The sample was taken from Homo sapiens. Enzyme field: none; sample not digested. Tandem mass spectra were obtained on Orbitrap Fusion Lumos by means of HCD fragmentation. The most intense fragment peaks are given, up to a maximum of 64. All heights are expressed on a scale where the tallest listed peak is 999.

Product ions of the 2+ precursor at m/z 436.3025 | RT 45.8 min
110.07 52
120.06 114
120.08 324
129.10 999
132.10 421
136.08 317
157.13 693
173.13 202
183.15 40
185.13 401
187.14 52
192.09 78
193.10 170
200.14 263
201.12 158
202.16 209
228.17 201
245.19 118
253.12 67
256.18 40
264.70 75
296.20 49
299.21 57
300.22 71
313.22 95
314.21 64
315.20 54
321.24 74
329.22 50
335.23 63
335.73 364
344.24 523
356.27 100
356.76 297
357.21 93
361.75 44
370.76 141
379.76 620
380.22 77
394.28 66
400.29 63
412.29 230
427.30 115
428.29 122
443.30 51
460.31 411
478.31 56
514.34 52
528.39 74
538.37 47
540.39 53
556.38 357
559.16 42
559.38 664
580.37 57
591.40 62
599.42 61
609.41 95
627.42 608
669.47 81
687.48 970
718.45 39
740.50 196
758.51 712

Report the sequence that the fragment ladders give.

The 2+ precursor ion, m/z 436.3025, has neutral mass 870.590 Da.

Starting from water plus a proton (19.018), the y series reads from the C-terminus:
y1 132.10: +113.08 = L/I
y2 245.19: +113.09 = L/I
y4 460.31: +215.12 = a gap (could be K + S, in either order)
y5 559.38: +99.07 = V
y6 687.48: +128.10 = K
y7 758.51: +71.03 = A
Beyond the last y ion, up to the whole peptide (MH+): 113.09 = L/I

The b ladder begins at 1.007 (a proton) and is read from the N-terminus:
b2 185.13: +184.12 = a gap (could be A + L/I, in either order)
b3 313.22: +128.09 = K
b4 412.29: +99.07 = V
b5 540.39: +128.10 = K
b6 627.42: +87.03 = S
b7 740.50: +113.08 = L/I
From: last b ion; to: whole peptide (MH+ - H2O); difference: 113.09 = L/I

Peptide match LAKVKSLL; calc. mass 870.590 Da. The ladders do not distinguish L from I.

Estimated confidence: 0.99
Annotated peaks:
* 132.10 = y1
* 157.13 = a2
* 173.13 = SL-28 internal
* 185.13 = b2
* 200.14 = AK internal
* 201.12 = SL internal
* 228.17 = KV internal
* 245.19 = y2
* 299.21 = AKV internal
* 313.22 = b3
* 314.21 = b6^2
* 315.20 = VKS internal
* 329.22 = KSL internal
* 335.73 = y6-17^2
* 344.24 = y6^2
* 356.27 = KVK internal
* 361.75 = b7-18^2
* 370.76 = b7^2
* 379.76 = y7^2
* 394.28 = b4-18
* 412.29 = b4
* 427.30 = precursor-18^2
* 428.29 = VKSL internal
* 443.30 = KVKS internal
* 460.31 = y4
* 540.39 = b5
* 559.38 = y5
* 599.42 = a6
* 609.41 = b6-18
* 627.42 = b6
* 669.47 = y6-18
* 687.48 = y6
* 740.50 = b7
* 758.51 = y7